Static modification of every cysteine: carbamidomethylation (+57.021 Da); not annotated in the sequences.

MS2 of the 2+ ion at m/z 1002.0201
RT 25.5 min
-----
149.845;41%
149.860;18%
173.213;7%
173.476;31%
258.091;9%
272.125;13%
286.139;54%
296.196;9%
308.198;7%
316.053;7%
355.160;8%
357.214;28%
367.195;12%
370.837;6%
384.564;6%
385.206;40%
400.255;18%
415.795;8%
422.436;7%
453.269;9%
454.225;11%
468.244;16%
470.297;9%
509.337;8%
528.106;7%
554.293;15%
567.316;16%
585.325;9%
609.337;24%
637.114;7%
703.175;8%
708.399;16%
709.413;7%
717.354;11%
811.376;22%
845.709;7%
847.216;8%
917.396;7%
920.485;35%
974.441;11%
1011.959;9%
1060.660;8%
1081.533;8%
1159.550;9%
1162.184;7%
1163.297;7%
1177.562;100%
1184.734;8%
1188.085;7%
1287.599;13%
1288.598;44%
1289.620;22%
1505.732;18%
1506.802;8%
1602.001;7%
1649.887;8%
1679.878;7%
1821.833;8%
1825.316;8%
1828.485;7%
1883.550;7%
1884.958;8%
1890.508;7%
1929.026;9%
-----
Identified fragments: 367.20 (y_3), 609.34 (y_4), 708.40 (y_5), 920.49 (y_7), 1177.56 (y_9), 1505.73 (y_12), 286.14 (b_3), 385.21 (b_4), 585.33 (b_6), 1159.55 (y_9-H2O), 1287.60 (y_10-H2O), 1288.60 (y_10-NH3), 567.32 (b_6-H2O), 357.21 (a_4), 258.09 (int(PC)), 272.13 (int(GDV)), 554.29 (int(PDVK(gg))), 717.35 (int(PDVK(gg)Y)), 811.38 (int(PCPDVK(gg)))
Assignment: LGDVISIQPCPDVK(gg)YGK
How sure: 85%
Other candidates: LGDVISIQPCPDVKYGK(gg) (confidence 10%)
Positional isomers that this scan does not fully resolve.
Molecular formula: C88H143N23O28S | Precursor error: +3.1 ppm | Intensity explained: 52% | Species: Mus musculus

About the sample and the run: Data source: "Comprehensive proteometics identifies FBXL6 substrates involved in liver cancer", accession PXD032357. The sample under study is from Mus musculus. Enzyme: trypsin. Spectra were acquired by HCD fragmentation; the instrument was Orbitrap Fusion.